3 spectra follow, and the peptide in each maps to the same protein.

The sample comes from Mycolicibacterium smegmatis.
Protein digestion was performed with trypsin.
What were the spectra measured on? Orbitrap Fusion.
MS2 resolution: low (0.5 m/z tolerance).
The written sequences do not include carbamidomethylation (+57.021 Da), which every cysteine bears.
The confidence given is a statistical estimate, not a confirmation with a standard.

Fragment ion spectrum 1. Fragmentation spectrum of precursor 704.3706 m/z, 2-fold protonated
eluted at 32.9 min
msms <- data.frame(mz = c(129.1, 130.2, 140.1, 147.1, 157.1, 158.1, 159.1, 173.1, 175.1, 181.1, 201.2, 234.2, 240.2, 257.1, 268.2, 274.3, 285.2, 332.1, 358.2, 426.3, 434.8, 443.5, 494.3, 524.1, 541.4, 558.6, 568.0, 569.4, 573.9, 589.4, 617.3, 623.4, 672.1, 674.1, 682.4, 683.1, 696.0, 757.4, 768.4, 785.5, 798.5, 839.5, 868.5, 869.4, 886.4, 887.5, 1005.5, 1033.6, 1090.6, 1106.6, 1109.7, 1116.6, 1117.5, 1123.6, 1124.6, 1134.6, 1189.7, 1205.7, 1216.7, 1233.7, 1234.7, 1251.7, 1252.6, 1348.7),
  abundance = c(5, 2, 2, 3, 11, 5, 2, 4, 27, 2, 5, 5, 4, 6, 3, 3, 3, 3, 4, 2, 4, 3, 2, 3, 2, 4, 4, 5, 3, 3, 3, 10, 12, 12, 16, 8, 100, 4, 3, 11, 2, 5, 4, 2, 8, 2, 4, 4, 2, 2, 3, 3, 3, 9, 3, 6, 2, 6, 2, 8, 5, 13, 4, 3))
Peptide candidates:
* RQGGGISETFTVR | 0.99
Assigned peaks: y1 175.1, y2 274.3, y5 623.4, y7 839.5, y11 1123.6, y12 1251.7, b2 285.2, b6 569.4, b8 785.5, b9 886.4, b10 1033.6, b11 1134.6, y1-H2O 157.1, y3-NH3 358.2, b2-NH3 268.2, b8-NH3 768.4, b9-H2O 868.5, b11-H2O 1116.6, a1 129.1, a6 541.4, a8 757.4, a10 1005.5, a12 1205.7, b9 M+1 887.5, y11 M+1 1124.6, y12 M+1 1252.6

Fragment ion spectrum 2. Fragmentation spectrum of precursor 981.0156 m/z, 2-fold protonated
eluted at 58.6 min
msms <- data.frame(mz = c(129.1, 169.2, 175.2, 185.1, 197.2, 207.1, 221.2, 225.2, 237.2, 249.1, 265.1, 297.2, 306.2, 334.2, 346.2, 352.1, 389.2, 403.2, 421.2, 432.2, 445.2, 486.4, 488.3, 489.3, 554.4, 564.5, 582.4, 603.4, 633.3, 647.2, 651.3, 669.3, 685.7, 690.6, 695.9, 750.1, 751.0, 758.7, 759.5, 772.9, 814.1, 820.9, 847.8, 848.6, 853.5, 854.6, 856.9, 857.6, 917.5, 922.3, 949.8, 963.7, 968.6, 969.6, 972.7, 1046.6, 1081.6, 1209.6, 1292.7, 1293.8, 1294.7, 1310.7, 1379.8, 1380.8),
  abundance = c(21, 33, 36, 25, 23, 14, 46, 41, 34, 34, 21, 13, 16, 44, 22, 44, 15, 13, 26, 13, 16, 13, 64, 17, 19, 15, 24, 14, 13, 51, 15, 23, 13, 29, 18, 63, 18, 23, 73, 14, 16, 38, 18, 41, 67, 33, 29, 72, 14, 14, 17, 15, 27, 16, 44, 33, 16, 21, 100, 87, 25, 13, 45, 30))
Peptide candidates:
* TFPVHSPNIDHIDVLTR | 0.99
Assigned peaks: y1 175.2, y3 389.2, y4 488.3, y5 603.4, y7 853.5, y8 968.6, y9 1081.6, y11 1292.7, y11²⁺ 647.2, y12 1379.8, y12²⁺ 690.6, y15²⁺ 856.9, b2 249.1, b3 346.2, b4 445.2, b5 582.4, b6 669.3, b6-H2O 651.3, a2 221.2, a5 554.4, y4 M+1 489.3, y7 M+1 854.6, y8 M+1 969.6, y11 M+1 1293.8, y12 M+1 1380.8

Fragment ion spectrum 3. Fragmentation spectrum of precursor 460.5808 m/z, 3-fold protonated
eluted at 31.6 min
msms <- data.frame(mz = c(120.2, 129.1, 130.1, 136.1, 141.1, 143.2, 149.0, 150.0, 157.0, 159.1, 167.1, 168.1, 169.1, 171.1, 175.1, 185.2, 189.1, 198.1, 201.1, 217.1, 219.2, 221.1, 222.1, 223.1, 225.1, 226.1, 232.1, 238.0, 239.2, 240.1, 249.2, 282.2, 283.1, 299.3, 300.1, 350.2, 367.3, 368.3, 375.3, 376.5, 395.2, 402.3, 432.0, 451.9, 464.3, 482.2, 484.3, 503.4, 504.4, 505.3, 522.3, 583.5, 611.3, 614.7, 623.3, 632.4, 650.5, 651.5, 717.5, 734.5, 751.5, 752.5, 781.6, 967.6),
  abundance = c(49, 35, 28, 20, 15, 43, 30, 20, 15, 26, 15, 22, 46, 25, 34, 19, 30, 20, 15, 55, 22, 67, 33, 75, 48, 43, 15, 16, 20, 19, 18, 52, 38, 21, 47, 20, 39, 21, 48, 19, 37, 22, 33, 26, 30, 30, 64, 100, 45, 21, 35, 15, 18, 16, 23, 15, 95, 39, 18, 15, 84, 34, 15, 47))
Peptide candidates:
* QGGGISETFTVRK | 0.99
Assigned peaks: y3 402.3, y4 503.4, y5 650.5, y6 751.5, y8 967.6, y8²⁺ 484.3, b4 300.1, y1-H2O 129.1, y5-H2O 632.4, y6-NH3 734.5, b2-H2O 168.1, b7-H2O 611.3, immonium F 120.2, y4 M+1 504.4, y5 M+1 651.5, y6 M+1 752.5

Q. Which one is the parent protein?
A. Large ribosomal subunit protein bL19 (rplS, A0QV42).

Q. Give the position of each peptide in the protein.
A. RQGGGISETFTVR (49-61), QGGGISETFTVRK (50-62), TFPVHSPNIDHIDVLTR (72-88).

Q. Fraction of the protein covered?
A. They cover 31 of 113 residues (27%).